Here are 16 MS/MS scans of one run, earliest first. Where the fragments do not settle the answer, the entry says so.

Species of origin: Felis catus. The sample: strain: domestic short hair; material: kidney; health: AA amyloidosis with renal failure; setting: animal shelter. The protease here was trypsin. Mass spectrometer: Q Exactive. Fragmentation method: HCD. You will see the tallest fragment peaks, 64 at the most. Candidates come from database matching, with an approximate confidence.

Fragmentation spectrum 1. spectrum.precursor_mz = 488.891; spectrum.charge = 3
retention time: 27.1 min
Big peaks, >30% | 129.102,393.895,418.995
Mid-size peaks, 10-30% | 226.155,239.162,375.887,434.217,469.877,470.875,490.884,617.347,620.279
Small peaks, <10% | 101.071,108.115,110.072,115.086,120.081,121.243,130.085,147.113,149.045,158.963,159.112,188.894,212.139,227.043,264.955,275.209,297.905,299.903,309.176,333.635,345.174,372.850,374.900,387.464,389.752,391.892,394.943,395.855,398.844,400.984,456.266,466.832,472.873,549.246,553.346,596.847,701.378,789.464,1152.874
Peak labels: none
Sequence: no confident match

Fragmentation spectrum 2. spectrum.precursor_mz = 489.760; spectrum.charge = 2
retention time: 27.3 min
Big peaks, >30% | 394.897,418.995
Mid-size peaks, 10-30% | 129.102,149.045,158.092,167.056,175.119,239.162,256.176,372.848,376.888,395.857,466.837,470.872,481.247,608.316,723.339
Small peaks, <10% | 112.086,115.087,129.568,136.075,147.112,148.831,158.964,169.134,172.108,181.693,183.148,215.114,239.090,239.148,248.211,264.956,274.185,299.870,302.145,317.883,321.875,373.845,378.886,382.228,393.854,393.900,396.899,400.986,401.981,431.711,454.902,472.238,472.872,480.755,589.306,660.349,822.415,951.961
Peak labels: Imm-R-NH3 at 112.09, y1-NH3 at 158.09, y1 at 175.12, y2-NH3 at 215.11, b2-NH3 at 239.15, b2 at 256.18, y3-NH3 at 302.15, y8-NH3²⁺ at 431.71, p-H2O²⁺ at 480.76, p-NH3²⁺ at 481.25, b5 at 589.31, y6 at 608.32, b6 at 660.35, y7 at 723.34
Sequence: VRDAFASGR
How sure: fairly high
Lower-ranked matches: none

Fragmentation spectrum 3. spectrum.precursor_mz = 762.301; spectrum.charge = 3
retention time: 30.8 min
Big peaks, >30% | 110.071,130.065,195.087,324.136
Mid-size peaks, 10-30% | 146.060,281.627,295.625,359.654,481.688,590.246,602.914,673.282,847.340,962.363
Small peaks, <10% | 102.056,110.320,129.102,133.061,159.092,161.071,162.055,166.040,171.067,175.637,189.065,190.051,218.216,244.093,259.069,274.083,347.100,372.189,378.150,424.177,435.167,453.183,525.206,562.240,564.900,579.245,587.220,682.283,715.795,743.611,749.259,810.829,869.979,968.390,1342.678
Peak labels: none
Sequence: no reliable match

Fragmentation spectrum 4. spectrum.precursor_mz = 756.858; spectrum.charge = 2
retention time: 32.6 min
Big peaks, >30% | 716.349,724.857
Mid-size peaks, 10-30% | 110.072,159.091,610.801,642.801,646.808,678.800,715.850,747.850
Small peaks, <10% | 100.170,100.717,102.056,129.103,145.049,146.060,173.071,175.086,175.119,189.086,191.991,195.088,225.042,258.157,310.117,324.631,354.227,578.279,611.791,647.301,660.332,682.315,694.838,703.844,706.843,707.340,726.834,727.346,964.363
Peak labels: none
Sequence: unidentified

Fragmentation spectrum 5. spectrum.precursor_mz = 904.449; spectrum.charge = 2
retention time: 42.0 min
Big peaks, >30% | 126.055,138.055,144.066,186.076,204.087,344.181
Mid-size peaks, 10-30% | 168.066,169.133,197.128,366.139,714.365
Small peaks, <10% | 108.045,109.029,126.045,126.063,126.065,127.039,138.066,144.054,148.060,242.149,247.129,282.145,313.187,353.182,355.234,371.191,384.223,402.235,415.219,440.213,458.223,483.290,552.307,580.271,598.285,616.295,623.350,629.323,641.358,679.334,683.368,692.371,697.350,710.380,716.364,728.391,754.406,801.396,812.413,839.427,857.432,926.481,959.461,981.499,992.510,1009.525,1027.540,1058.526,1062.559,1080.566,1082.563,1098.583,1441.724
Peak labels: none
Sequence: no reliable match

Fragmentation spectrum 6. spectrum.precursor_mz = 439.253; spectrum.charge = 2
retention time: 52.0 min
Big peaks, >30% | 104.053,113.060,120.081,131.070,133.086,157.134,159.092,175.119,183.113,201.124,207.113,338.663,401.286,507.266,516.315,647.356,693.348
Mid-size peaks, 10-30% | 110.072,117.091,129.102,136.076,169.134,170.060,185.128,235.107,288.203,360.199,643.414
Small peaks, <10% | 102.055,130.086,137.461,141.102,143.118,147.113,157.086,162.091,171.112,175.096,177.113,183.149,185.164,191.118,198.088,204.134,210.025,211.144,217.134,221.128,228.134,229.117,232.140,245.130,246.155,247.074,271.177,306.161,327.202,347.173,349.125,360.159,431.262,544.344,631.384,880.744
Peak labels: none
Sequence: no confident match

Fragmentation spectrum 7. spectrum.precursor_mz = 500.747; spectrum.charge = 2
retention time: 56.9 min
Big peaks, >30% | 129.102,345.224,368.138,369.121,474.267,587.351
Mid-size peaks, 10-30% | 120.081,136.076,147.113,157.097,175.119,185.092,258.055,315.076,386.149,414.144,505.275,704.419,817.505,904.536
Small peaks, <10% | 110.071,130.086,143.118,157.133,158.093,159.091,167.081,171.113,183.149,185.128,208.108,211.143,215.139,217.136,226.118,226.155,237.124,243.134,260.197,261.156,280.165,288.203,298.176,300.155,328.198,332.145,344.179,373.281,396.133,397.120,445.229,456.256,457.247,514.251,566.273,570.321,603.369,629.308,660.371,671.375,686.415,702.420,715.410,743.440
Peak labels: none
Sequence: unassigned

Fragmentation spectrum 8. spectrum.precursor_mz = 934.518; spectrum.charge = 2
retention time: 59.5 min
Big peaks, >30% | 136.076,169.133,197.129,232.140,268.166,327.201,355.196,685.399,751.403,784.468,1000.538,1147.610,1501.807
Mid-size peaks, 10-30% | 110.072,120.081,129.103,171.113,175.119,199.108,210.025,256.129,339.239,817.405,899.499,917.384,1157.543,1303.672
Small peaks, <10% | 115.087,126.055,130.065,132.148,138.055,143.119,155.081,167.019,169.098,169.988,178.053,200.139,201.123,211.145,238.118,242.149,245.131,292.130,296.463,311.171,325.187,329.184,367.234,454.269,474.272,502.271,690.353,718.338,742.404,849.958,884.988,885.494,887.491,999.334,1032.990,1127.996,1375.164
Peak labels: none
Sequence: unknown

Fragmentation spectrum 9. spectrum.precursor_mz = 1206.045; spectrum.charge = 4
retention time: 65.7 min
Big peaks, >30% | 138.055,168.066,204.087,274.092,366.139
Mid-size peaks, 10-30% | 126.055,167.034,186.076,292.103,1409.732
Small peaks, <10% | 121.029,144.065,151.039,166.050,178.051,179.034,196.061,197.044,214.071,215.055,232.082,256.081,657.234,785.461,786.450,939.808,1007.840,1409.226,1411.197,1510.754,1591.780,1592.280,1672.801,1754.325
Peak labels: none
Sequence: unassigned

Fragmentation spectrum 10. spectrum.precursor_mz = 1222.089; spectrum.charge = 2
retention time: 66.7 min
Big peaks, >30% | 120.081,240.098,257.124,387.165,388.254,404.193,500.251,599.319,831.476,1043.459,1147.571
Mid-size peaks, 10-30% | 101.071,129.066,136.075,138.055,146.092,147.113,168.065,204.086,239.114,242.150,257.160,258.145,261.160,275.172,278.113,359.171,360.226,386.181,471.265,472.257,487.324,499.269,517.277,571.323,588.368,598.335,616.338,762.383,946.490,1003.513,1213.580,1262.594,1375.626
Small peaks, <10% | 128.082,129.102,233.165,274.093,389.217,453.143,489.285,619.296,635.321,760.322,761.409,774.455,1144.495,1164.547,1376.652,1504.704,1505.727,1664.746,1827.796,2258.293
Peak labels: none
Sequence: not identified

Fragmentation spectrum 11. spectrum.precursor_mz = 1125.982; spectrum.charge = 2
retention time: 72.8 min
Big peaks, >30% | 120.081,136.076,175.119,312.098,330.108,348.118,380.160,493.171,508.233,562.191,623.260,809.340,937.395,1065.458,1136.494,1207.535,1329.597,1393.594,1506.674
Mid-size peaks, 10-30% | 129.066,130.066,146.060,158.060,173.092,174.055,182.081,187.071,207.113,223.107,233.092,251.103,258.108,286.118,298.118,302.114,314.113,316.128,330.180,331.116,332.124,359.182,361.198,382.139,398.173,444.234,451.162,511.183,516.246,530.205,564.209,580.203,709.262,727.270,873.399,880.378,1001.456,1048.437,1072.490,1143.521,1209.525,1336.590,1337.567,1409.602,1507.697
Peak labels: none
Sequence: no reliable match

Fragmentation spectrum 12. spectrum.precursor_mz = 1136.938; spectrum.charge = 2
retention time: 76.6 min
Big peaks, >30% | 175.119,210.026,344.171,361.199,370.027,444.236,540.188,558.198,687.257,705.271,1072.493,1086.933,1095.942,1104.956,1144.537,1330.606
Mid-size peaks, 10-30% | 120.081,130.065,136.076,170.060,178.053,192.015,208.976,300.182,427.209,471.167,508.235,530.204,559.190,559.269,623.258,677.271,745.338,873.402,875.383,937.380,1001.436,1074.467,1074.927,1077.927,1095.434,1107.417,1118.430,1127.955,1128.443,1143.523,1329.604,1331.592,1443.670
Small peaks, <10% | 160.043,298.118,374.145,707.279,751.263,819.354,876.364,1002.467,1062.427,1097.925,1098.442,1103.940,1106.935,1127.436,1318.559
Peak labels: none
Sequence: unknown

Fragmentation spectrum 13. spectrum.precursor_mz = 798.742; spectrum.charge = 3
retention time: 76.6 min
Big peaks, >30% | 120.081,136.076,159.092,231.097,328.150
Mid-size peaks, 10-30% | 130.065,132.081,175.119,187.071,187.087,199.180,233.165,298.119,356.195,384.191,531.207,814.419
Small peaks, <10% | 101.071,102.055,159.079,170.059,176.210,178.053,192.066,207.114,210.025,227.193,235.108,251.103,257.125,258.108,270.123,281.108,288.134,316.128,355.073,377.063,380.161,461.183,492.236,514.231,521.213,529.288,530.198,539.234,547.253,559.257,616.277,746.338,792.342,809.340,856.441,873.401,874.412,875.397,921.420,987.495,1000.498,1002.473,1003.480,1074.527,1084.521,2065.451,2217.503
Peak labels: none
Sequence: not identified

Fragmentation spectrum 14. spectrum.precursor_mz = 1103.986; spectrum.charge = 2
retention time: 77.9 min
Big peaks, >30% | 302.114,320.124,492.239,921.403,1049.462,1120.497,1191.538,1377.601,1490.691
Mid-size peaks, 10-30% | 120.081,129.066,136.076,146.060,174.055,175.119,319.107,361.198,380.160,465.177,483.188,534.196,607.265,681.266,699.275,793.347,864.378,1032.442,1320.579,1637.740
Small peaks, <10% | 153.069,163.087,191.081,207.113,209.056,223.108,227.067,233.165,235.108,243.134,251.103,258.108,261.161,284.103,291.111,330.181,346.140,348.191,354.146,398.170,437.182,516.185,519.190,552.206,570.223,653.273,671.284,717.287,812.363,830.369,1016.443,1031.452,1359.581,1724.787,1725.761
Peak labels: none
Sequence: no confident match

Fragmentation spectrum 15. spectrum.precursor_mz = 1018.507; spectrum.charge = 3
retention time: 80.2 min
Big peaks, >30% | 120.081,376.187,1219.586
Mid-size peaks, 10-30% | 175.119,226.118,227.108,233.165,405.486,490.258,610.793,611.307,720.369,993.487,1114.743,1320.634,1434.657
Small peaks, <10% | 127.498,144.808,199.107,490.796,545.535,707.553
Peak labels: none
Sequence: none found

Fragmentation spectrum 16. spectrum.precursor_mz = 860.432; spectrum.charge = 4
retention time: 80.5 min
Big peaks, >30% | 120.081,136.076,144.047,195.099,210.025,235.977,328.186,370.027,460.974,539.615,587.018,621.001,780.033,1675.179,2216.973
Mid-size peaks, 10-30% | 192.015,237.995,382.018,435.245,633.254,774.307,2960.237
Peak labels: none
Sequence: none found